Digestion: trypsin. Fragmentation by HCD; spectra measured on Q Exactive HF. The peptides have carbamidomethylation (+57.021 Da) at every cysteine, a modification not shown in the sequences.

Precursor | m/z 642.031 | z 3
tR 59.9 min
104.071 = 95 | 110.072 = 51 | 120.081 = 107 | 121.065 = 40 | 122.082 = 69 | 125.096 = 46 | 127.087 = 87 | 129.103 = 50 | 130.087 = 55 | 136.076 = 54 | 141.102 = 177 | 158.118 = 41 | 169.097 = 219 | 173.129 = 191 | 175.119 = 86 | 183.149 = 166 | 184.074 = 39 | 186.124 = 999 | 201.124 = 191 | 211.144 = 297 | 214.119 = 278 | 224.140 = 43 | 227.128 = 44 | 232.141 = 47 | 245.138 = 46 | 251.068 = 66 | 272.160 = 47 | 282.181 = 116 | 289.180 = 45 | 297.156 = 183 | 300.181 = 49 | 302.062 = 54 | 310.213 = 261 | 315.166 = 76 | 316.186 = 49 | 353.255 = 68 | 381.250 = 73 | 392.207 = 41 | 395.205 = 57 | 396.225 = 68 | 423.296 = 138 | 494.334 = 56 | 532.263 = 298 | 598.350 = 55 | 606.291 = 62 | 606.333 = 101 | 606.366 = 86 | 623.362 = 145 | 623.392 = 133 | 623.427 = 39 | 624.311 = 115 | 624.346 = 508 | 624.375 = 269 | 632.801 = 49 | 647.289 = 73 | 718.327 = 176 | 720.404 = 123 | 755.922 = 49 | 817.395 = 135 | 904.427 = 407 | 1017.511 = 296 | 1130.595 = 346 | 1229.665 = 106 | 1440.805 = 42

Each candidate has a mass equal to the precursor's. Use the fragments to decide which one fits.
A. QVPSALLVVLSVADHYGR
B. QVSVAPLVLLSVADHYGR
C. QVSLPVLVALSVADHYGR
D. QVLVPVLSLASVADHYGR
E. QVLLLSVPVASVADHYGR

B.

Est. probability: 99%
Labelled peaks: [(175.119, "y1"), (232.141, "y2"), (395.205, "y3"), (532.263, "y4"), (647.289, "y5"), (718.327, "y6"), (817.395, "y7"), (904.427, "y8"), (1017.511, "y9"), (1130.595, "y10"), (1229.665, "y11"), (720.404, "y13++"), (755.922, "y14++"), (315.166, "b3"), (606.333, "y11-H2O++"), (297.156, "b3-H2O"), (396.225, "b4-H2O"), (282.181, "APL internal"), (310.213, "PLV internal"), (381.250, "VAPL internal"), (423.296, "PLVL internal"), (110.072, "imm. H"), (136.076, "imm. Y")]